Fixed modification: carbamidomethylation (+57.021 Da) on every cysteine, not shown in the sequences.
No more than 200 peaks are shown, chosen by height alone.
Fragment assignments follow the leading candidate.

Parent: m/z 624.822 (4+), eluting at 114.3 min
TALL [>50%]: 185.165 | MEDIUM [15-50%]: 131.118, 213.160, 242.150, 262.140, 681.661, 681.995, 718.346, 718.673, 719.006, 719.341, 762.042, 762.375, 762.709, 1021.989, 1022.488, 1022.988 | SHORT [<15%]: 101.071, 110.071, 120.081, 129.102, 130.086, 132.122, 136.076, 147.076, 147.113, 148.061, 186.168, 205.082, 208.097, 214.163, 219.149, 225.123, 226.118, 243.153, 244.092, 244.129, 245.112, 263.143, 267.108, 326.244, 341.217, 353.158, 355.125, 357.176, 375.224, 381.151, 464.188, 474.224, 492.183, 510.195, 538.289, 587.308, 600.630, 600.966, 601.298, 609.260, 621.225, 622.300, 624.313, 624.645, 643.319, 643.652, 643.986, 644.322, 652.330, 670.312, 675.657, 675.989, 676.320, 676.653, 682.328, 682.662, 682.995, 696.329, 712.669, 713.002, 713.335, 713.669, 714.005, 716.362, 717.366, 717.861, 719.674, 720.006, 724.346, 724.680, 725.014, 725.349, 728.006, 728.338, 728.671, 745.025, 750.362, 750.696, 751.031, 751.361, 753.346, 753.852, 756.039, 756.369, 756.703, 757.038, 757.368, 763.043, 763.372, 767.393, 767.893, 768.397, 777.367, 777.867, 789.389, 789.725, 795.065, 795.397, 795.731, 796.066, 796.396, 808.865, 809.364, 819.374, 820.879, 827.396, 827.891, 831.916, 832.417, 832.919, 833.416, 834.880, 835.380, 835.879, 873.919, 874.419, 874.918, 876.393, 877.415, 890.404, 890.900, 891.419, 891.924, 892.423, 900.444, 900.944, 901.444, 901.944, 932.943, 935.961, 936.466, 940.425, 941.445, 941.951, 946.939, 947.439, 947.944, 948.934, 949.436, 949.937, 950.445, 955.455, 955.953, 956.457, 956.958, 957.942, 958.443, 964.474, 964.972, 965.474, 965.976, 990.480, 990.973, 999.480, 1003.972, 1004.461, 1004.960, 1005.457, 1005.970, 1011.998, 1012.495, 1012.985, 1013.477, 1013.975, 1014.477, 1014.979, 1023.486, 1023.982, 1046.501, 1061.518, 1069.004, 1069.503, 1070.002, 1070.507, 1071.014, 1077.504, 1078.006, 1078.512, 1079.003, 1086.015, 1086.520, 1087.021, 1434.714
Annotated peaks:
147.113,y1 +K
262.140,y2 +D
375.224,y3 +I
538.289,y4 +Y
652.330,y5 +N
587.308,y9++
1434.714,y11 +FN
717.861,y11++
767.393,y12++ +V
831.916,y13++ +E
900.444,y14++ +H
600.630,y14+++
935.961,y15++ +A
964.474,y16++ +G
643.319,y16+++
1021.989,y17++ +N[+0.9840]
681.661,y17+++
1086.015,y18++ +Q
724.346,y18+++
762.042,y19+++ +L
795.065,y20+++ +V
213.160,b2 +IV
326.244,b3 +L
1061.518,b18++
129.102,y1-H2O
130.086,y1-NH3
244.129,y2-H2O
245.112,y2-NH3
1012.985,y17-H2O++
1013.477,y17-NH3++
1077.504,y18-NH3++
185.165,a2
242.150,internal-LQ
244.092,internal-QN[+0.9840]
267.108,internal-HE
341.217,internal-VLQ
357.176,internal-LQN[+0.9840]
381.151,internal-N[+0.9840]GAH
101.071,immonium Q
110.071,immonium H
120.081,immonium F
136.076,immonium Y
186.168,a2 isotope
214.163,b2 isotope
243.153,internal-LQ isotope
263.143,y2 isotope
600.966,y14+++ isotope
601.298,y14+++ 2nd isotope
643.652,y16+++ isotope
643.986,y16+++ 2nd isotope
644.322,y16+++ 3rd isotope
681.995,y17+++ isotope
682.328,y17+++ 2nd isotope
682.662,y17+++ 3rd isotope
724.680,y18+++ isotope
725.014,y18+++ 2nd isotope
725.349,y18+++ 3rd isotope
762.375,y19+++ isotope
762.709,y19+++ 2nd isotope
763.043,y19+++ 3rd isotope
767.893,y12++ isotope
768.397,y12++ 2nd isotope
795.397,y20+++ isotope
795.731,y20+++ 2nd isotope
796.066,y20+++ 3rd isotope
832.417,y13++ isotope
832.919,y13++ 2nd isotope
833.416,y13++ 3rd isotope
900.944,y14++ isotope
901.444,y14++ 2nd isotope
901.944,y14++ 3rd isotope
936.466,y15++ isotope
964.972,y16++ isotope
965.474,y16++ 2nd isotope
965.976,y16++ 3rd isotope
1013.975,y17-NH3++ isotope
1014.477,y17-NH3++ 2nd isotope
1014.979,y17-NH3++ 3rd isotope
1022.488,y17++ isotope
1022.988,y17++ 2nd isotope
1023.486,y17++ 3rd isotope
1078.006,y18-NH3++ isotope
1078.512,y18-NH3++ 2nd isotope
1086.520,y18++ isotope
1087.021,y18++ 2nd isotope
Putative peptide: IVLQN[+0.9840]GAHEVFNHREVNYIDK
Assignment confidence: 98%
Modifications: deamidation on N5
Chemical formula: C111H170N32O34
Matched intensity: 64%
Backbone bonds with an ion: 16 of 20
Observed mass: 2495.259 Da

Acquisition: Sample: Homo sapiens. Experimental condition: method: Q Exactive, LC-MS/MS. The proteins underwent trypsin digestion. The method of fragmentation was HCD.